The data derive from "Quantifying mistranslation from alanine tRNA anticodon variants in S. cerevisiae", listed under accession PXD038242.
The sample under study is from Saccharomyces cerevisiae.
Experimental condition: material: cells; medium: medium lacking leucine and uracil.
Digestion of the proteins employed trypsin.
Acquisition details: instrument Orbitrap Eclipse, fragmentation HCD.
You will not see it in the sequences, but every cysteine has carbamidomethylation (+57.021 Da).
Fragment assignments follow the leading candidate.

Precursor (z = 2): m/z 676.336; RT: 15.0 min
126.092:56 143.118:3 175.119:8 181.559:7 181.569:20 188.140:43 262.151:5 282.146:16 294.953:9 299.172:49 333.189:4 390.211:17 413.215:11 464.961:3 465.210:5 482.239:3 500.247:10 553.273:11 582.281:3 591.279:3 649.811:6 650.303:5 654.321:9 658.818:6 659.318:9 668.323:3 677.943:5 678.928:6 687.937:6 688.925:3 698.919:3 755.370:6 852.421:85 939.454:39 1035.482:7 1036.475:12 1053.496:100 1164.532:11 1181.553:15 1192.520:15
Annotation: y1 175.119; y2 262.151; y3 333.189; y4 390.211; y5 553.273; y6 654.321; y7 755.370; y8 852.421; y9 939.454; y10 1053.496; y11 1181.553; y11^2+ 591.279; b2 299.172; b3 413.215; b4 500.247; y10-H2O 1035.482; y10-NH3 1036.475; y11-NH3 1164.532; y11-H2O^2+ 582.281; b2-NH3 282.146; b4-H2O 482.239; a1 143.118; imm K(ac)-NH3 126.092
Candidates:
#1 K(ac)QNSPTTYGASR | 0.99
Mods: acetylation on K1 | Formula: C56H90N18O21 | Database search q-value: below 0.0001 | Taxon: Saccharomyces cerevisiae | Residues whose order the peaks leave open: none